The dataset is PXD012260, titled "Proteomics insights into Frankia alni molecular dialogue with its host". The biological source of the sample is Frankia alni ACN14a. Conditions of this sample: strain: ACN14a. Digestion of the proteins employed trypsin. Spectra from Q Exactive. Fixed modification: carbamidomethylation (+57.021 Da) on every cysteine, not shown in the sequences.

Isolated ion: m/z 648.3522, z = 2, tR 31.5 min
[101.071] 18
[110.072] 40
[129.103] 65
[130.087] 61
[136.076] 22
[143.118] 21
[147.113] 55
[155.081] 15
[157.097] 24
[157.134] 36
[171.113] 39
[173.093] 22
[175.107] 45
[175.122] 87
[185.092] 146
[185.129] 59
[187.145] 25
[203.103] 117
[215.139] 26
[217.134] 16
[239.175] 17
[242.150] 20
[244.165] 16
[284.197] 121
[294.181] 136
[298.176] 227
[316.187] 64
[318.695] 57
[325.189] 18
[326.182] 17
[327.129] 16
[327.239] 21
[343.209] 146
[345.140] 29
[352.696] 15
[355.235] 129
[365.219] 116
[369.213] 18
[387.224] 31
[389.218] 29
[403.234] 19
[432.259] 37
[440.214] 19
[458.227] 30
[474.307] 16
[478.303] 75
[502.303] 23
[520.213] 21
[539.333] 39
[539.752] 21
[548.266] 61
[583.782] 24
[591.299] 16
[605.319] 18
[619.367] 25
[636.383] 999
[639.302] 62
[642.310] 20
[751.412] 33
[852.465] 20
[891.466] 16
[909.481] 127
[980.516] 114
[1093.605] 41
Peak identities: {"175.122": "y1", "343.209": "y3", "539.333": "y5", "636.383": "y6", "318.695": "y6(2+)", "751.412": "y7", "852.465": "y8", "909.481": "y9", "980.516": "y10", "1093.605": "y11", "203.103": "b2", "316.187": "b3", "387.224": "b4", "326.182": "y3-17", "891.466": "y9-18", "185.092": "b2-18", "298.176": "b3-18", "369.213": "b4-18", "642.310": "b7-18", "175.107": "a2", "157.134": "LA-28 internal", "185.129": "LA internal", "187.145": "TL-28 internal", "215.139": "TL internal", "242.150": "LAG internal", "294.181": "PPV internal", "345.140": "AGTD internal", "365.219": "PVPA internal"}
Assignment: TTLAGTDPPVPAR - very strong, 99%
PTMs: none
Elemental formula: C56H94N16O19
Monoisotopic mass: 1294.6881 Da
Explained intensity: 69%
Cleavages seen: 9 of 12
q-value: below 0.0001
Source protein: Uncharacterized protein (FRAAL1562, Q0RQF8)
Taxon: Frankia alni
Stretches of unproven order: P9-V10, P11-A12